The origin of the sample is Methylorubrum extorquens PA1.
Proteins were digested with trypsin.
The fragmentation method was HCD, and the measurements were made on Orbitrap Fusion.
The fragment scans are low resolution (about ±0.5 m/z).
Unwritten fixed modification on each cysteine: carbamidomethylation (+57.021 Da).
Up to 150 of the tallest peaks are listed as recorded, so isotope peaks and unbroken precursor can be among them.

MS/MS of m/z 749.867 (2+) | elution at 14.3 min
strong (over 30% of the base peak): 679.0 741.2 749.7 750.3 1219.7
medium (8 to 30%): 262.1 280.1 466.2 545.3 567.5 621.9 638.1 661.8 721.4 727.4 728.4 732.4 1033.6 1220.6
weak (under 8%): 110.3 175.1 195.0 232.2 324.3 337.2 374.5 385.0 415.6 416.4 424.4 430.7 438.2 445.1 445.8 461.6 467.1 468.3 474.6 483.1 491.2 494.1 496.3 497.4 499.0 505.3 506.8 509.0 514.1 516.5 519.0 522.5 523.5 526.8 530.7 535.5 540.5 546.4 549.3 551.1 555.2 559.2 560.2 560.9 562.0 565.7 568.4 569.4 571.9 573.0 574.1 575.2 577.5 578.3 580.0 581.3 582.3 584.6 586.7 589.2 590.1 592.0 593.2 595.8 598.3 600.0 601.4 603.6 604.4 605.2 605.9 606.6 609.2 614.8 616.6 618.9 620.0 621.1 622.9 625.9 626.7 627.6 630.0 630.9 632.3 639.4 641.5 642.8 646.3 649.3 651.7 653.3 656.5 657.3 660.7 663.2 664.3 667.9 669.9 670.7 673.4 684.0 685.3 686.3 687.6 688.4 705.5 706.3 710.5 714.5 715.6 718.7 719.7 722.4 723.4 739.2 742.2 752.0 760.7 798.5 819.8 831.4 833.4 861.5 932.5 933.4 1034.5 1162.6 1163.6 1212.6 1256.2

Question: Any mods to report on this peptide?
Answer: No, nothing to report.

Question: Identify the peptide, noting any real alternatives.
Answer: AAHGETATNTEALGR
Conf.: near certain, 99%

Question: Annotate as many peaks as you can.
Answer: 175.1 (y1), 232.2 (y2), 262.1 (b3-H2O), 280.1 (b3), 337.2 (b4), 466.2 (b5), 467.1 (b5 isotope), 545.3 (y5), 546.4 (y5 isotope), 549.3 (b6-H2O), 567.5 (b6), 568.4 (b6 isotope), 638.1 (b7), 669.9 (y13-H2O 2+), 679.0 (y13 2+), 721.4 (b8-H2O), 722.4 (b8-H2O isotope), 741.2 (p-H2O 2+), 861.5 (y8), 932.5 (y9), 933.4 (y9 isotope), 1033.6 (y10), 1034.5 (y10 isotope), 1162.6 (y11), 1219.7 (y12), 1220.6 (y12 isotope)

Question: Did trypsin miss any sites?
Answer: It has none.

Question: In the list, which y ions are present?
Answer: y1, y2, y5, y8, y9, y10, y11, y12 and y13.